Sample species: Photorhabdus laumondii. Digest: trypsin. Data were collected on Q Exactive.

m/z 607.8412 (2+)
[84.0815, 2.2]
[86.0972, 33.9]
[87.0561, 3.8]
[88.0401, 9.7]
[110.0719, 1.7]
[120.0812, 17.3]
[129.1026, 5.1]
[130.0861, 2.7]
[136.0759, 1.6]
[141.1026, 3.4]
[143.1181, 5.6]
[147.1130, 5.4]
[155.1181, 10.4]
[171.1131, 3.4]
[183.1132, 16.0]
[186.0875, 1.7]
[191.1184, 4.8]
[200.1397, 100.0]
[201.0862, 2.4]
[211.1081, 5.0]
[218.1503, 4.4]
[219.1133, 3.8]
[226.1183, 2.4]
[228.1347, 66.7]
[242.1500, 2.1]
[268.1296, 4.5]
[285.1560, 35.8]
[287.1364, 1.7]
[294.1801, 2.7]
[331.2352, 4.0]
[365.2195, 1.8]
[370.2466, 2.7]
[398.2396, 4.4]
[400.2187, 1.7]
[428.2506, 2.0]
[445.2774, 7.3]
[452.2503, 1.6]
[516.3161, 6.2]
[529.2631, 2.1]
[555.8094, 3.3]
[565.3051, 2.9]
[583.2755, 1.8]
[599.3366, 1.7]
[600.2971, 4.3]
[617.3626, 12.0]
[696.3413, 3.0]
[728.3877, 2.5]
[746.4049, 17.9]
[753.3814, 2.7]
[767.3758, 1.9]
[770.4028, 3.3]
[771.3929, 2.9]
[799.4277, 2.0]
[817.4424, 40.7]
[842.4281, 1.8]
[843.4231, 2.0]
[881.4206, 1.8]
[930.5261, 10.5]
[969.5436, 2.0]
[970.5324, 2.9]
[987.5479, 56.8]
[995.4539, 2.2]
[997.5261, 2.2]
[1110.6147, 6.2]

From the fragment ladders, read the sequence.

The precursor m/z of 607.8412 at charge 2+ translates to a neutral mass of 1213.668 Da.

Take water plus a proton (19.018) as the start and read the y series from the C-terminus:
y1 147.1130: +128.0952 = K
y2 218.1503: +71.0373 = A
y3 331.2352: +113.0849 = L/I
y4 445.2774: +114.0422 = N
y5 516.3161: +71.0387 = A
y6 617.3626: +101.0465 = T
y7 746.4049: +129.0423 = E
y8 817.4424: +71.0375 = A
y9 930.5261: +113.0837 = L/I
y10 987.5479: +57.0218 = G
Beyond the last y ion, up to the whole peptide (MH+): 227.13 = a gap consistent with A + R, or L/I + N, or Q + V

Starting from a proton (1.007), the b series reads from the N-terminus:
b2 228.1347: +227.1274 = a gap consistent with A + R, or L/I + N, or Q + V
b3 285.1560: +57.0213 = G
b4 398.2396: +113.0836 = L/I
b(n) 770.4028: +372.1632 = a gap consistent with W + W
b(n) 997.5261: +227.1233 = a gap consistent with A + R, or L/I + N, or Q + V
MH+ minus water minus the last b ion: 199.14 = a gap consistent with A + K

That gives {227.1274}GLAETANLAK; these steps do not settle the rest. I and L are not distinguished.

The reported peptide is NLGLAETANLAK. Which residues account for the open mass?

227.1274 = NL (calculated 227.127)
Peptide mass: 1213.667 Da (calculated).

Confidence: near certain, 99%
Labelled peaks: 200.1397: a2 | 228.1347: b2 | 987.5479: y10 | 817.4424: y8 | 285.1560: b3 | 86.0972: imm L/I | 746.4049: y7 | 617.3626: y6 | 930.5261: y9 | 445.2774: y4 | 516.3161: y5 | 143.1181: internal LG-28 | 147.1130: y1 | 129.1026: y1-18 | 211.1081: b2-17 | 268.1296: b3-17 | 398.2396: b4 | 218.1503: y2 | 331.2352: y3 | 87.0561: a1 | 171.1131: internal LG | 770.4028: b8 | 771.3929: b8 isotope | 130.0861: y1-17 | 370.2466: a4 | 753.3814: b8-17 | 728.3877: y7-18 | 201.0862: internal AE | 997.5261: b10 | 84.0815: imm K-17 | 242.1500: internal GLA | 799.4277: y8-18 | 428.2506: y4-17 | 969.5436: y10-18 | 400.2187: y8-18^2+ | 287.1364: internal TAN | 186.0875: internal AN | 452.2503: b5-17